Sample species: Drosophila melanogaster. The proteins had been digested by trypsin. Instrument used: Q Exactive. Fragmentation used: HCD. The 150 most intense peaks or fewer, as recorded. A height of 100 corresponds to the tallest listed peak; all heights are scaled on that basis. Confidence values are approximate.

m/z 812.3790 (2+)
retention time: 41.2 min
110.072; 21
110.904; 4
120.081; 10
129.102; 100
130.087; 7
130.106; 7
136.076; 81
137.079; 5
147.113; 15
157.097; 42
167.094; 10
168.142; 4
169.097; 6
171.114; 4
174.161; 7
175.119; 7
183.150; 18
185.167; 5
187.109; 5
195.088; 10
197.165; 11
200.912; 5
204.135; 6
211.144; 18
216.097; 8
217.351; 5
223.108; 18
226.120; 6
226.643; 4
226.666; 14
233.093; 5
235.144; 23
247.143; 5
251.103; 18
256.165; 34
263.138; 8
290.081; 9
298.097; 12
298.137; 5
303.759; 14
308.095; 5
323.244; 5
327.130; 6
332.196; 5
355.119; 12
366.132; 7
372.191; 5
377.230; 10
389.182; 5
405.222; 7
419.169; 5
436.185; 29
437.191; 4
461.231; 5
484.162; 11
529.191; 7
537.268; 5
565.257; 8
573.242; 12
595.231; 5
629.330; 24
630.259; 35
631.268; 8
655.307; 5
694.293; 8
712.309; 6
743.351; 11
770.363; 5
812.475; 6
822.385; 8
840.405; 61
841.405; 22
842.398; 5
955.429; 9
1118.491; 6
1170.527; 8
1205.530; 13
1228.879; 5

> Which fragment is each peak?
147.113 y1+ | 436.185 y3+ | 573.242 y4+ | 630.259 y5+ | 743.351 y6+ | 840.405 y7+ | 955.429 y8+ | 1118.491 y9+ | 1205.530 y10+ | 157.097 b2+ | 256.165 b3+ | 130.087 y1-NH3+ | 822.385 y7-H2O+ | 129.102 a2+ | 167.094 int GH-CO | 171.114 int IG | 183.150 int PI-CO | 195.088 int GH | 211.144 int PI | 223.108 int YS-CO | 233.093 int YS-H2O | 235.144 int VY-CO | 251.103 int YS | 263.138 int VY | 290.081 int C(cam)E | 298.097 int HC(cam) | 355.119 int GHC(cam) | 366.132 int SYD | 405.222 int PIGH | 484.162 int GHC(cam)E | 529.191 int YSYD | 565.257 int PIGHC(cam) | 694.293 int PIGHC(cam)E | 110.072 imm. H | 136.076 imm. Y | 130.106 a2+ isotope | 137.079 imm. Y isotope | 437.191 y3+ isotope | 631.268 y5+ isotope | 841.405 y7+ isotope

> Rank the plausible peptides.
GVVYSYDPIGHC(cam)EK - 0.99

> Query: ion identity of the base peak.
m/z 129.102 is a2+: the first 2 residues (GV), charge 1+, minus CO.

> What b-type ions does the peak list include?
b2 and b3.